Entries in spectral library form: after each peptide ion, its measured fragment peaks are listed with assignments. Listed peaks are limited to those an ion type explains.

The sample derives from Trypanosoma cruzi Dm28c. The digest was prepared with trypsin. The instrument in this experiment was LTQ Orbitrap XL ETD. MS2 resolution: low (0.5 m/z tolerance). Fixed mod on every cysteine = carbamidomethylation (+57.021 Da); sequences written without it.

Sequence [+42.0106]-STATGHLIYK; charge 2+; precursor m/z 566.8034
213.0 Th / 2507 "b2-H2O";
284.2 Th / 1111 "b3-H2O";
310.2 Th / 3394 "y2";
385.2 Th / 1076 "b4-H2O";
416.3 Th / 1367 "y7²⁺";
423.3 Th / 1869 "y3";
451.8 Th / 2377 "y8²⁺";
502.3 Th / 1945 "y9²⁺";
536.4 Th / 3123 "y4";
537.4 Th / 1375 "y4 iso1";
579.3 Th / 1265 "b6-H2O";
673.4 Th / 2294 "y5";
674.4 Th / 1231 "y5 iso1";
692.4 Th / 1312 "b7-H2O";
730.5 Th / 5957 "y6";
731.5 Th / 2539 "y6 iso1";
805.5 Th / 2585 "b8-H2O";
806.5 Th / 1232 "b8-H2O iso1";
823.5 Th / 1815 "b8";
831.5 Th / 6807 "y7";
832.6 Th / 2339 "y7 iso1";
902.5 Th / 10000 "y8";
903.5 Th / 6016 "y8 iso1";
968.5 Th / 1537 "b9-H2O";
986.6 Th / 1155 "b9 or y9-NH3"
Probability correct: 99%

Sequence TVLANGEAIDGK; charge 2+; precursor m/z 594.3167
173.0 Th / 1033 "a2";
201.0 Th / 2318 "b2";
314.2 Th / 1736 "b3";
319.2 Th / 2667 "y3";
432.2 Th / 1291 "y4";
494.4 Th / 7215 "y10²⁺";
503.3 Th / 1428 "y5";
632.4 Th / 1471 "y6";
689.2 Th / 3274 "y7";
690.4 Th / 1245 "y7 iso1";
803.3 Th / 6387 "y8";
804.4 Th / 2091 "y8 iso1";
874.4 Th / 4393 "y9";
875.4 Th / 1660 "y9 iso1";
984.6 Th / 1049 "b10";
987.5 Th / 10000 "y10";
988.5 Th / 3394 "y10 iso1"
Probability correct: 99%

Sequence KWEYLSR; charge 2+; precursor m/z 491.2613
175.1 Th / 385 "y1";
262.2 Th / 332 "y2";
298.2 Th / 1473 "b2-NH3";
315.2 Th / 245 "b2";
426.2 Th / 603 "b3-H2O";
427.2 Th / 823 "b3-NH3";
444.2 Th / 760 "b3";
538.3 Th / 3137 "y4";
539.3 Th / 830 "y4 iso1";
649.4 Th / 599 "y5-H2O";
667.4 Th / 7251 "y5";
668.3 Th / 2393 "y5 iso1";
807.5 Th / 250 "b6";
853.4 Th / 10000 "y6";
854.4 Th / 5142 "y6 iso1"
Probability correct: 99%

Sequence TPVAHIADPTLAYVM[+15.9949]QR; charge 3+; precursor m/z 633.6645
356.8 Th / 931 "y5²⁺";
403.3 Th / 765 "b8²⁺";
450.2 Th / 2224 "y3";
451.7 Th / 1388 "b9²⁺";
502.2 Th / 891 "b10²⁺";
548.0 Th / 1288 "y9²⁺";
549.5 Th / 8677 "y4";
550.4 Th / 2979 "y4 iso1";
558.7 Th / 3196 "b11²⁺";
585.5 Th / 4131 "b12-H2O²⁺";
594.5 Th / 8901 "b12²⁺";
605.3 Th / 1211 "y10²⁺";
676.0 Th / 4531 "b13²⁺";
712.4 Th / 10000 "y5";
713.5 Th / 2302 "y5 iso1";
725.6 Th / 2118 "b14²⁺";
783.4 Th / 6484 "y6";
784.5 Th / 2009 "y6 iso1";
896.5 Th / 941 "y7";
1003.6 Th / 969 "b10"
Probability correct: 99%

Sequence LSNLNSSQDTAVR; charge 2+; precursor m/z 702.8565
274.3 Th / 1001 "y2";
315.2 Th / 1345 "b3";
400.3 Th / 1946 "a4";
428.4 Th / 1862 "b4";
446.3 Th / 2869 "y4";
447.3 Th / 790 "y4 iso1";
525.3 Th / 1770 "b5-NH3";
542.4 Th / 1997 "b5";
561.4 Th / 2487 "y5";
562.5 Th / 840 "y5 iso1";
594.1 Th / 3142 "y11-H2O²⁺";
611.5 Th / 839 "b6-H2O";
629.4 Th / 1035 "b6";
776.5 Th / 6616 "y7";
777.5 Th / 1448 "y7 iso1";
827.5 Th / 1688 "b8-NH3";
863.5 Th / 5630 "y8";
864.6 Th / 2469 "y8 iso1";
959.6 Th / 2030 "b9";
960.5 Th / 2251 "y9-NH3";
977.5 Th / 10000 "y9";
978.5 Th / 2705 "y9 iso1";
1090.6 Th / 1403 "y10";
1091.7 Th / 692 "y10 iso1"
Probability correct: 99%